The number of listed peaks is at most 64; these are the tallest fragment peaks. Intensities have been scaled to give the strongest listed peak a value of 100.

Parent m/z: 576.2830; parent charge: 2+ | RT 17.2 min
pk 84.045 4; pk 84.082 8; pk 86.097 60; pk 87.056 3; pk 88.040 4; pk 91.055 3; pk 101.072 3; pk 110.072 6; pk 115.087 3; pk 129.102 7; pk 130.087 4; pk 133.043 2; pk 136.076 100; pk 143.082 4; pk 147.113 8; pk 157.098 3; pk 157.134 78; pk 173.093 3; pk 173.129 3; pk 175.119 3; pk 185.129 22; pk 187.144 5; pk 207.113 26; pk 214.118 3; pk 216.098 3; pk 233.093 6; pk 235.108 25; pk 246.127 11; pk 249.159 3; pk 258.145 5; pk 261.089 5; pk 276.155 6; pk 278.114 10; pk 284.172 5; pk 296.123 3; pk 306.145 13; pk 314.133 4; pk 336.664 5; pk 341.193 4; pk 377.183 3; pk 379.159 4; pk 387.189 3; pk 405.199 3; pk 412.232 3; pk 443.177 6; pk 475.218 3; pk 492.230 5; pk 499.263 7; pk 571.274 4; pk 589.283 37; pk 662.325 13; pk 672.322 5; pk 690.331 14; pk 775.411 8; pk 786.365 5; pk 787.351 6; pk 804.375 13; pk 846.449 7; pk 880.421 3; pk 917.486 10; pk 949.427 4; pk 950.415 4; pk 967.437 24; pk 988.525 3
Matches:
1) AIYNTPSEEK: very high
PTMs: none
Molecular formula: C50H78N12O19
Matched intensity: 70%
Assigned peaks: 147.113 = y1, 276.155 = y2, 405.199 = y3, 492.230 = y4, 589.283 = y5, 690.331 = y6, 804.375 = y7, 967.437 = y8, 185.129 = b2, 129.102 = y1-H2O, 130.087 = y1-NH3, 258.145 = y2-H2O, 387.189 = y3-H2O, 571.274 = y5-H2O, 672.322 = y6-H2O, 336.664 = y6-H2O^2+, 786.365 = y7-H2O, 787.351 = y7-NH3, 949.427 = y8-H2O, 950.415 = y8-NH3, 475.218 = y8-H2O^2+, 157.134 = a2, 216.098 = int NT, 278.114 = int YN, 296.123 = int PSE-H2O, 314.133 = int PSE, 379.159 = int YNT, 443.177 = int PSEE, 84.045 = immonium E-H2O, 84.082 = immonium K-NH3, 86.097 = immonium L/I, 87.056 = immonium N, 136.076 = immonium Y

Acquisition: The peptides result from digestion with trypsin. These are HCD spectra.